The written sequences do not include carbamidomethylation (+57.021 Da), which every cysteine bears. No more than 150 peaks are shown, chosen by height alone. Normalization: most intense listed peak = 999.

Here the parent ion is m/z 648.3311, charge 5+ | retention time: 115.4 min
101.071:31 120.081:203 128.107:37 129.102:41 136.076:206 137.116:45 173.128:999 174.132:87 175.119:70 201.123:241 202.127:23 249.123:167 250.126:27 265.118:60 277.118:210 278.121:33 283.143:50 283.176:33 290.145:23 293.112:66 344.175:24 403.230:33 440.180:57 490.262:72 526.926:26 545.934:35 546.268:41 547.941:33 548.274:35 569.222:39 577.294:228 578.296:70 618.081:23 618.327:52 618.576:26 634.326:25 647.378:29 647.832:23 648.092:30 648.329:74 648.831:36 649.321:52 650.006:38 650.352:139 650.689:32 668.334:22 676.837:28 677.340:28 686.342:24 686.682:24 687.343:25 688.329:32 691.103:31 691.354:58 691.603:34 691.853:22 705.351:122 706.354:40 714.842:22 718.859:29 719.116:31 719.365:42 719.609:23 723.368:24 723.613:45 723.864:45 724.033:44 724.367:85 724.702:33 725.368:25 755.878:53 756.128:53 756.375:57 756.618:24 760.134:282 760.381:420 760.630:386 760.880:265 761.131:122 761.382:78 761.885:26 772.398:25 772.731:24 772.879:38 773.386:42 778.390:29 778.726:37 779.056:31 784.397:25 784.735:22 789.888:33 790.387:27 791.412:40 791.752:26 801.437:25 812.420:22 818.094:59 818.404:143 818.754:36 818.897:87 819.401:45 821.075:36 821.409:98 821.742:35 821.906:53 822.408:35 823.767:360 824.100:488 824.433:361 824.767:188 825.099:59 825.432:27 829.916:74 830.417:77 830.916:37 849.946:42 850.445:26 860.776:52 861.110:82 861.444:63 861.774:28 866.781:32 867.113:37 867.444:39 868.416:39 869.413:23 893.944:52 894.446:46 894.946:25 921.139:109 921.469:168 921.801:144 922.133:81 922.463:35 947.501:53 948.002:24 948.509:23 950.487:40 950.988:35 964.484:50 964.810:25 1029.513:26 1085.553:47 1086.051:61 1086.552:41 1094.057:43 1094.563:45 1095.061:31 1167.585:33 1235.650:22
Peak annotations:
175.12 → y(1)
290.15 → y(2)
403.23 → y(3)
490.26 → y(4)
577.29 → y(5)
705.35 → y(6)
868.42 → y(7)
829.92 → y(14)^2
893.94 → y(15)^2
950.49 → y(16)^2
1094.06 → y(19)^2
791.41 → y(21)^3
823.77 → y(22)^3
866.78 → y(23)^3
921.14 → y(24)^3
201.12 → b(2)
1085.55 → b(19)^2
724.03 → b(19)^3
687.34 → y(6)-18
688.33 → y(6)-17
344.18 → y(6)-18^2
821.41 → y(14)-17^2
173.13 → a(2)
648.33 → prec^5
249.12 → int. FE-28
265.12 → int. EY-28
277.12 → int. FE
283.18 → int. PGK
293.11 → int. EY
440.18 → int. FEY
569.22 → int. FEYE
101.07 → imm Q
120.08 → imm F
136.08 → imm Y
174.13 → a(2) 13C
202.13 → b(2) 13C
250.13 → int. FE-28 13C
278.12 → int. FE 13C
578.30 → y(5) 13C
706.35 → y(6) 13C
724.37 → b(19)^3 13C
724.70 → b(19)^3 13C2
791.75 → y(21)^3 13C
821.91 → y(14)-17^2 13C
822.41 → y(14)-17^2 13C2
824.10 → y(22)^3 13C
824.43 → y(22)^3 13C2
824.77 → y(22)^3 13C3
830.42 → y(14)^2 13C
830.92 → y(14)^2 13C2
867.11 → y(23)^3 13C
867.44 → y(23)^3 13C2
869.41 → y(7) 13C
894.45 → y(15)^2 13C
894.95 → y(15)^2 13C2
921.47 → y(24)^3 13C
921.80 → y(24)^3 13C2
922.13 → y(24)^3 13C3
950.99 → y(16)^2 13C
1086.05 → b(19)^2 13C
1086.55 → b(19)^2 13C2
1094.56 → y(19)^2 13C
1095.06 → y(19)^2 13C2
Proposed sequence: SIFEYEPGKSSILQHERPASLYQSSIDR (high, 99%)
PTMs: none
Molecular formula: C143H221N39O47
Theoretical neutral mass: 3236.6102 Da
Share of listed intensity explained: 58%
Cleavages seen: 17 of 27
From protein: Sorbin and SH3 domain-containing protein 2 (SORBS2, O94875)

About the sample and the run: The sample was obtained from Homo sapiens. Sample conditions: material: FFPE prostate tissue; extract: whole cell protein extract; method: super-SILAC spike-in, SAX fractionation, Q Exactive. Protein digestion was performed with trypsin. Fragmentation by HCD.